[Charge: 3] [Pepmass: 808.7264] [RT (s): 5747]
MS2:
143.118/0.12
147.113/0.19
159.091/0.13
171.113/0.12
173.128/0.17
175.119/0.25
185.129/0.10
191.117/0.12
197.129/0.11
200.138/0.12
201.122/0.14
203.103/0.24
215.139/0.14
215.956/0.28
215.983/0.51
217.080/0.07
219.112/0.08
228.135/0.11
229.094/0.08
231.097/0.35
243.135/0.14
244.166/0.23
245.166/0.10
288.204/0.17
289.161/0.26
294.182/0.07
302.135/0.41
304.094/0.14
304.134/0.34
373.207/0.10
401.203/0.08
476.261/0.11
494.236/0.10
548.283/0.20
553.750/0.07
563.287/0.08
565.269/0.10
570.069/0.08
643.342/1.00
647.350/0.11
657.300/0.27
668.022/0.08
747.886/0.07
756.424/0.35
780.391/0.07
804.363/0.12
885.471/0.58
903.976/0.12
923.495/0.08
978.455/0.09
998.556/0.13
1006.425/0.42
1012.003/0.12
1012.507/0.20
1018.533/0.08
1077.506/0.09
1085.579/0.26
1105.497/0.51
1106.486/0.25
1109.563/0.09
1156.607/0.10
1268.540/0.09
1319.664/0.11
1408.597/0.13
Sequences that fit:
1. HGGELYFSDVYASLELPEEIR (99%)
Precursor error: -2.9 ppm | Bond coverage: 13 of 20 | Taxon: Bos taurus | Precursor neutral mass: 2423.157 Da | Residues whose order the peaks leave open: H1-L5, S8-D9, P17-E19
Peak assignments:
- y1, 175.119
- y2, 288.204
- internal SDV, 302.135
- internal ASLE, 401.203
- b5, 494.236
- y5, 643.342
- b6, 657.300
- y6, 756.424
- b7, 804.363
- y7, 885.471
- y8, 998.556
- b9, 1006.425
- a10, 1077.506
- y9, 1085.579
- b10, 1105.497
- y10, 1156.607
- b11, 1268.540
- y11, 1319.664
- b13-H2O, 1408.597

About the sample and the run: Sample: Bos taurus. Proteolysis was carried out with trypsin. Instrument: Q Exactive HF, HCD.